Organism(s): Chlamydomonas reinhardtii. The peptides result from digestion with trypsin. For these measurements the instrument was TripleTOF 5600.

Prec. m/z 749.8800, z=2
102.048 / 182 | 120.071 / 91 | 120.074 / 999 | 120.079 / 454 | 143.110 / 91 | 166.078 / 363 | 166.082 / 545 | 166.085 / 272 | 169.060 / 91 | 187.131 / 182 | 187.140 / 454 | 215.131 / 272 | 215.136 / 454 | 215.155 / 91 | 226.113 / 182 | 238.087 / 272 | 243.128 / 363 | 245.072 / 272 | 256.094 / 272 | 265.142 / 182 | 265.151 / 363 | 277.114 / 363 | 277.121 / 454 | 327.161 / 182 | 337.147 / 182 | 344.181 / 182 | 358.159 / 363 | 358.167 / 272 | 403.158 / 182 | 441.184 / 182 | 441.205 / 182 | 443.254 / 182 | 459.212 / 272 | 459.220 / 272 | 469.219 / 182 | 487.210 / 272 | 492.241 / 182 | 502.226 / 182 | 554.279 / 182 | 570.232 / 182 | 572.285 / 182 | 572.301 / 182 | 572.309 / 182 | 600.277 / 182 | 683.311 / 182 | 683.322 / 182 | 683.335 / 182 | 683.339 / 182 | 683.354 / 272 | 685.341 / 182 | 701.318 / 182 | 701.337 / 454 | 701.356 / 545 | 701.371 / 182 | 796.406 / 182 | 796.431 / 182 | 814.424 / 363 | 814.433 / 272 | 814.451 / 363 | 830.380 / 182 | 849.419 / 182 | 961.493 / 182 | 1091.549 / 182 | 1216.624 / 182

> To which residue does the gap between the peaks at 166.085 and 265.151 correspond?
The interval measures 99.066 and matches valine (V), residue mass 99.068.

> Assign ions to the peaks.
166.085 is y1; 265.151 is y2; 215.136 is b2; 344.181 is b3; 459.212 is b4; 572.285 is b5; 701.337 is b6; 814.424 is b7; 961.493 is b8; 441.205 is b4-H2O; 554.279 is b5-H2O; 683.322 is b6-H2O; 796.406 is b7-H2O; 187.140 is a2; 358.159 is internal LED; 120.079 is imm F

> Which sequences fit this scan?
TLEDLEIFEGSVF - 99%

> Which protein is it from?
CBS domain-containing protein (CHLRE_12g528000v5, A8J5B8), residues 214 to 226 (other genes whose proteins hold it: 1).

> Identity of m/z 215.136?
Peak m/z 215.136 -> b2: the first 2 residues (TL), charge 1+.

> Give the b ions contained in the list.
b2, b3, b4, b5, b6, b7 and b8.